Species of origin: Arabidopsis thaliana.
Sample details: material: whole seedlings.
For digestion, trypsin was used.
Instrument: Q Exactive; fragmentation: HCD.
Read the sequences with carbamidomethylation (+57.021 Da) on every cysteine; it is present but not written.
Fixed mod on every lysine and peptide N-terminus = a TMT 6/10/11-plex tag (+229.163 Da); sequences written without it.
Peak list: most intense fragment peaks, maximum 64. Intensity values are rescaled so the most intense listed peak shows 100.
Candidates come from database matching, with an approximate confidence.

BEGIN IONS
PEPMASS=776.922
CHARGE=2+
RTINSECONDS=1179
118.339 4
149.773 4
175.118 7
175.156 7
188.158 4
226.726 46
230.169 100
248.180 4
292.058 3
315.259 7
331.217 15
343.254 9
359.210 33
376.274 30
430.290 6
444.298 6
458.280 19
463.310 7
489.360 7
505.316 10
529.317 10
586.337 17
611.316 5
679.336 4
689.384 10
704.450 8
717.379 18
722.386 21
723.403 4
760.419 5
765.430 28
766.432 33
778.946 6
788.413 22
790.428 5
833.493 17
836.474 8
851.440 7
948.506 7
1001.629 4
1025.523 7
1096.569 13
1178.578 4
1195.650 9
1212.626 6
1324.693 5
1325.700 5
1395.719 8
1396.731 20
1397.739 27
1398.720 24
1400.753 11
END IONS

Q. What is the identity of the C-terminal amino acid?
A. It is lysine (K).

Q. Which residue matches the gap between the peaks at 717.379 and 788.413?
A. With a residue mass of 71.037, alanine (A) matches the gap of 71.034.

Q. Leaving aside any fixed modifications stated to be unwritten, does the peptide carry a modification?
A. No, there is none to report.

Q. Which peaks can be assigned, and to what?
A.
- cleaved tag, 230.17
- a1, 331.22
- b1, 359.21
- y1, 376.27
- b2, 458.28
- y2, 505.32
- b3, 529.32
- b4, 586.34
- a5, 689.38
- b5, 717.38
- a6, 760.42
- y4, 765.43
- b6, 788.41
- y5, 836.47

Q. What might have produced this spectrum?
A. {"EVAGMAPYEK": "secure, 99%"}

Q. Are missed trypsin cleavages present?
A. Zero missed sites.